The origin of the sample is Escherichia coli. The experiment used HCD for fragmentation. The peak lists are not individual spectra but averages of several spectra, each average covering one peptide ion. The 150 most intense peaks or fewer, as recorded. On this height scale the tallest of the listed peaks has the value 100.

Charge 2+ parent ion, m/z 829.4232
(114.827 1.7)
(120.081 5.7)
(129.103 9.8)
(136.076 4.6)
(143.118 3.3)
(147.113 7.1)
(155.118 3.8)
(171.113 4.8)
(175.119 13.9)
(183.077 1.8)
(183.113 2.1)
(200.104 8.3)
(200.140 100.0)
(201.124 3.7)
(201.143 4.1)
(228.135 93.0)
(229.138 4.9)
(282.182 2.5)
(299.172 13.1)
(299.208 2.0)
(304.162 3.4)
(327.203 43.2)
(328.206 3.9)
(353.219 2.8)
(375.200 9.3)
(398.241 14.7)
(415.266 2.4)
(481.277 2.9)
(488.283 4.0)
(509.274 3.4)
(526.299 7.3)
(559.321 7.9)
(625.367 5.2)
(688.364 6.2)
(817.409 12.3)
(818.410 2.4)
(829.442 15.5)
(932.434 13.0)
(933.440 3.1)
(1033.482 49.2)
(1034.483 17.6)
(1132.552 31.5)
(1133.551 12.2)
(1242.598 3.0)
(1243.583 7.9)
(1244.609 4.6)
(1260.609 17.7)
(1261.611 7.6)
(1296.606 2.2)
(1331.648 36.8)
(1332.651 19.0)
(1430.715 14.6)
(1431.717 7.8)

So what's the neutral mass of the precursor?
1656.832 Da, the result of (m/z minus 1.00728) times 2.

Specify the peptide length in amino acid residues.
Residues: 15.

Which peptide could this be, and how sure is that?
(+57.02)-GLVAQVTDEEALAER
Confidence: 99%
Next best: -

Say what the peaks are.
a2 (200.140), b2 (228.135), y9 (1033.482), b3 (327.203), y12 (1331.648), y10 (1132.552), y12 isotope (1332.651), y11 (1260.609), y9 isotope (1034.483), b4 (398.241), y13 (1430.715), y1 (175.119), internal VAQ (299.172), y8 (932.434), y7 (817.409), y10 isotope (1133.551), y3 (375.200), internal AQ (200.104), y5 (559.321), y11-NH3 (1243.583), y13 isotope (1431.717), y11 isotope (1261.611), b5 (526.299), y6 (688.364), b6 (625.367), b2 isotope (229.138), internal VA (171.113), a2 isotope (201.143), y4 (488.283), b3 isotope (328.206), internal VT (201.124), y2 (304.162), b5-NH3 (509.274), internal VA-CO (143.118), y8 isotope (933.440), y11-H2O (1242.598), y7 isotope (818.410), internal VT-H2O (183.113), a3 (299.208)